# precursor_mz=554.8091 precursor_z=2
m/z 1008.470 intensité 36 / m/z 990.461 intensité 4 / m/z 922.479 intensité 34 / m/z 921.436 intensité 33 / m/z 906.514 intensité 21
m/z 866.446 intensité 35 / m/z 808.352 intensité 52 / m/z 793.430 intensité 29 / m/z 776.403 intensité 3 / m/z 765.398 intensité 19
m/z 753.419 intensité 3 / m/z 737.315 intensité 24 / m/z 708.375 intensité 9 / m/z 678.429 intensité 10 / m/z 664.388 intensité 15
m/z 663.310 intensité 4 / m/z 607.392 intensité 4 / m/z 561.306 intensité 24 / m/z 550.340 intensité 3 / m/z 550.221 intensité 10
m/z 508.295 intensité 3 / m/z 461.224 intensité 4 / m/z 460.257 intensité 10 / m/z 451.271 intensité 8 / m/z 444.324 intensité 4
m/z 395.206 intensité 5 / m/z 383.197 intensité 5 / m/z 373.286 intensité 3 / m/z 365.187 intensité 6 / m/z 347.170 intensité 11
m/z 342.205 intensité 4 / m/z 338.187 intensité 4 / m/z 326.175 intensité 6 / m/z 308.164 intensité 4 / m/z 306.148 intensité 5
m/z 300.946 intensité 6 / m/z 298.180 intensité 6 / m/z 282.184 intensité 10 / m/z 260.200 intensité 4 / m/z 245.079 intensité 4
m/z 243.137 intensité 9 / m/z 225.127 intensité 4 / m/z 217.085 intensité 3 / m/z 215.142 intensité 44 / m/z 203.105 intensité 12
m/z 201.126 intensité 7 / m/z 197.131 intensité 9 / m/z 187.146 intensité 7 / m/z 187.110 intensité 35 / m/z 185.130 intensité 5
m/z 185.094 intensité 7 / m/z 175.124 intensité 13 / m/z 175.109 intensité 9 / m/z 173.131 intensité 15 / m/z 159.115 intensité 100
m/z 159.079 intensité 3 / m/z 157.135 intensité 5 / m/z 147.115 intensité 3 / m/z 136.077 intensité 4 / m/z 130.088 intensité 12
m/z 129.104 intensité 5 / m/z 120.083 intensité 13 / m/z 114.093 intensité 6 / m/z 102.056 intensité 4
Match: TTIENVLYR
ID confidence: confident, 99%
Calculated monoisotopic mass: 1107.5924 Da; Intensity explained: 17%; Bonds covered: 7 of 8; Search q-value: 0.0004; Source protein: beta-galactosidase (KIJ07_03310, A0ABS7V254); Residues: 2-10; Stretches of unproven order: none
Annotated peaks:
102.056: imm E
136.077: imm Y
175.109: a2
175.124: y1
185.094: b2-H2O
203.105: b2
298.180: b3-H2O
338.187: y2
451.271: y3
550.340: y4
664.388: y5
753.419: b7-H2O
776.403: y6-NH3
793.430: y6
906.514: y7
Likely also present: SVNEAYAILK/2 at m/z 554.31, with y1 147.115, b2 187.110, y2 260.200, y3 373.286, y4 444.324, y5 607.392, y6 678.429

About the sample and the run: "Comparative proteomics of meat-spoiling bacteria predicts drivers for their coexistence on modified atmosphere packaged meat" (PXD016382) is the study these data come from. Digested with trypsin. How were the spectra acquired? On Q Exactive HF-X, using HCD.